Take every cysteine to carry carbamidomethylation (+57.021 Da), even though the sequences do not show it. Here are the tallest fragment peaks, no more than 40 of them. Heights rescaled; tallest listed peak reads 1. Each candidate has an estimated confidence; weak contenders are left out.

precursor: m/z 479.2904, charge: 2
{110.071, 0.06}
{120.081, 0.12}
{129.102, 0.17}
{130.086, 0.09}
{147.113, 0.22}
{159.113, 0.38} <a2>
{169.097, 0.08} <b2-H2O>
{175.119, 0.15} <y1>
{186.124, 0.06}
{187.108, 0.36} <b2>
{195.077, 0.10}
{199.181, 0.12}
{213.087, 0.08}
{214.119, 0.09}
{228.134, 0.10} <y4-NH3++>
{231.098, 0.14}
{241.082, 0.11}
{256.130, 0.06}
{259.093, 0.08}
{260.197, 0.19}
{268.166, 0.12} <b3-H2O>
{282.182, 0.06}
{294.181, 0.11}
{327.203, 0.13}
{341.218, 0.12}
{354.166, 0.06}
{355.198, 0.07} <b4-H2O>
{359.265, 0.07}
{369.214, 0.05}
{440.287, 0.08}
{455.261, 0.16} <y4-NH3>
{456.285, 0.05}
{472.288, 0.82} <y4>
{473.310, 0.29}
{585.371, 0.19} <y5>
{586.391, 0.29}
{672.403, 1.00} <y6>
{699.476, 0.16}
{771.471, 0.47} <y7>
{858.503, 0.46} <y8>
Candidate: VSVSLPSLR 0.99
Monoisotopic mass: 956.5655 Da
Precursor mass error: +0.8 ppm
Intensity explained: 58%
Backbone bonds with an ion: 6 of 8
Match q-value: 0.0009
Protein: TIGR03960 family B12-binding radical SAM protein (GQ588_12875, A0A857DM38)
Protein's organism: Dehalobacter restrictus
Stretches of unproven order: P6-L8

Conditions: Proteins were proteolysed with trypsin. Fragmentation was carried out by HCD, with Orbitrap Exploris 480 as the instrument.